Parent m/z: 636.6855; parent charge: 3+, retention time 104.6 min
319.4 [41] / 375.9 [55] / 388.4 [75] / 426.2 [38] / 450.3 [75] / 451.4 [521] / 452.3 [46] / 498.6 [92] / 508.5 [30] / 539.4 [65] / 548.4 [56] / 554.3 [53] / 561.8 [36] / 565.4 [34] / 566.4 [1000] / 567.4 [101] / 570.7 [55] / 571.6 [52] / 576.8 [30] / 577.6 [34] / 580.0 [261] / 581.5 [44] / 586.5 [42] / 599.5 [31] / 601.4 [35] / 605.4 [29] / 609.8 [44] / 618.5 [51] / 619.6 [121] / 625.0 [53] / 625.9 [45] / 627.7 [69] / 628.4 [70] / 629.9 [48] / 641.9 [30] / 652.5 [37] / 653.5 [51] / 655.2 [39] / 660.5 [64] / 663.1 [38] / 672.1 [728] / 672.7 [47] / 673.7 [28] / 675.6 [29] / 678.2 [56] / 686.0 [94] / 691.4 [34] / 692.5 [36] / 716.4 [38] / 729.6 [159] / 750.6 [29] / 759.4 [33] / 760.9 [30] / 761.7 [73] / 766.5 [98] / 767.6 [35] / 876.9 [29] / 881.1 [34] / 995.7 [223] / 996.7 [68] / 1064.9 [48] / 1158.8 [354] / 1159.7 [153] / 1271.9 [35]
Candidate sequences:
  SPAGLQVLNDYLADK[TMTpro]: 0.99
PTMs: a TMTpro tag on K15; Mass error: +1.1 ppm; From protein: Elongation factor 1-beta (EEF1B2, P24534); Order not fixed by the main ion series: S1-L5, N9-D10
What each peak is:
- 566.4: y2
- 672.1: b13 2+
- 451.4: y1
- 1158.8: b11
- 580.0: b11 2+
- 995.7: b10
- 729.6: b14 2+
- 1159.7: b11 M+1
- 619.6: y8-H2O 2+ or y3-H2O
- 567.4: y2 M+1
- 766.5: b8
- 498.6: b10 2+
- 628.4: y8 2+
- 996.7: b10 M+1
- 548.4: y2-H2O
- 678.2: y9 2+
- 554.3: b6
- 653.5: b7
- 452.3: y1 M+1
- 426.2: b5
- 767.6: b8 M+1
- 1271.9: b12
- 750.6: y4

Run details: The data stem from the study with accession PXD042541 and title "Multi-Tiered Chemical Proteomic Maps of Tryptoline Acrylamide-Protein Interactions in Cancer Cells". Species: Homo sapiens. Experimental condition: strain: Ramos; material: cells. Digestion enzyme: trypsin. Fragmentation | CID. The fragment scans are low resolution (about ±0.5 m/z).